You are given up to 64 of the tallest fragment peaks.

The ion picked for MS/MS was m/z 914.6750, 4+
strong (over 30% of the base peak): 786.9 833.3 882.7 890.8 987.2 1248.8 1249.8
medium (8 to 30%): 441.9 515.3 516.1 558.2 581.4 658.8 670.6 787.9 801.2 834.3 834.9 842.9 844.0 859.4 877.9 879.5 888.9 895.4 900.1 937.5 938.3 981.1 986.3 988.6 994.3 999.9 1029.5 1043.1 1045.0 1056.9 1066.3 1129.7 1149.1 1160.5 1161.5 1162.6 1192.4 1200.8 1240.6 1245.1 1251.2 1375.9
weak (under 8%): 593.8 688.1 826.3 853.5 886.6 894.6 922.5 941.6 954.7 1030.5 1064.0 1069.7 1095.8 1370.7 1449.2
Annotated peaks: 894.6 (y12++), 986.3 (y14++ +PS), 1043.1 (y15++ +L), 1248.8 (y19++), 670.6 (b4+), 1029.5 (b7+ +TEE), 1160.5 (b8+ +M), 842.9 (b13++), 1056.9 (b17++), 882.7 (b14-H2O++), 515.3 (y3+ or b7++), 1030.5 (b7+ M+1)
Putative IDs:
1. (+229.16)-VDIITEEMPENALPSDEDDK(+229.16)DPNDPY(+79.97)R (prob. 55%)
2. (+229.16)-VDIITEEMPENALPS(+79.97)DEDDK(+229.16)DPNDPYR (prob. 35%)
The fragments leave the site open.

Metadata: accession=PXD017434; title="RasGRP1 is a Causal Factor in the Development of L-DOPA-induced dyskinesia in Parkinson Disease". In terms of species, the sample is from Mus musculus. The study asks how striatal RasGRP1 contributes to L-DOPA-induced dyskinesia in a 6-hydroxydopamine lesioned mouse model of Parkinson disease. Striatum from wild type and RasGRP1 knockout mice treated with L-DOPA was analysed by TMT-labelled phosphoproteomics, with both genotypes multiplexed in each plex. Experimental condition: material: striatum; treatment: L-DOPA; extract: phosphopeptide enrichment (Fe-NTA). Digestion: trypsin. MS2 spectra: CID, acquired on Orbitrap Fusion. Fragments were measured at unit resolution, so match them within 0.5 m/z.